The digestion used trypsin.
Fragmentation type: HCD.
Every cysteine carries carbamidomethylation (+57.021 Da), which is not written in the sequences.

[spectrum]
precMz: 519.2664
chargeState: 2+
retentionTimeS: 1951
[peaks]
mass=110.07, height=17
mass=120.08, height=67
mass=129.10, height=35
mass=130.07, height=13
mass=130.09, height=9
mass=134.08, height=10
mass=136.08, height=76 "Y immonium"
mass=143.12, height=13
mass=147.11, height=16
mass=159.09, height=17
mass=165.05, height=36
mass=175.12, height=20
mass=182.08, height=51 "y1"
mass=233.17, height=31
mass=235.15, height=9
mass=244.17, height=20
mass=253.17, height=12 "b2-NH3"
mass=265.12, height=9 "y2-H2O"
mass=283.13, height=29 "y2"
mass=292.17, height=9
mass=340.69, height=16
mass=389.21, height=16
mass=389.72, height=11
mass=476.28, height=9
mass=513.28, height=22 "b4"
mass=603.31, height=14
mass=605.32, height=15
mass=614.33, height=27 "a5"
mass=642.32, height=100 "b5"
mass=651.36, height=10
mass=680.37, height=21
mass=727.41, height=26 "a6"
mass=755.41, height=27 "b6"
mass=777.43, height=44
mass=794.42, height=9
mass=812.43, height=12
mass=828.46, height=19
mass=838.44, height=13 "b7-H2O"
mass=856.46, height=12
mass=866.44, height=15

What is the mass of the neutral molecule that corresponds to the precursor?
1036.518 Da, i.e. (m/z − 1.00728) × 2.

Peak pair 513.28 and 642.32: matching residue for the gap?
The residue matching the gap of 129.04 is glutamate (E), residue mass 129.04.

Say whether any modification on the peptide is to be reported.
No modification to report.

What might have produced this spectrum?
- LRENELTY (0.99)

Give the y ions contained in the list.
y1 and y2.

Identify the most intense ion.
The signal at m/z 642.32 corresponds to b5, namely the first 5 residues (LRENE), charge 1+.

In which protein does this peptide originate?
CD59 glycoprotein (CD59, P13987), residues 79 to 86.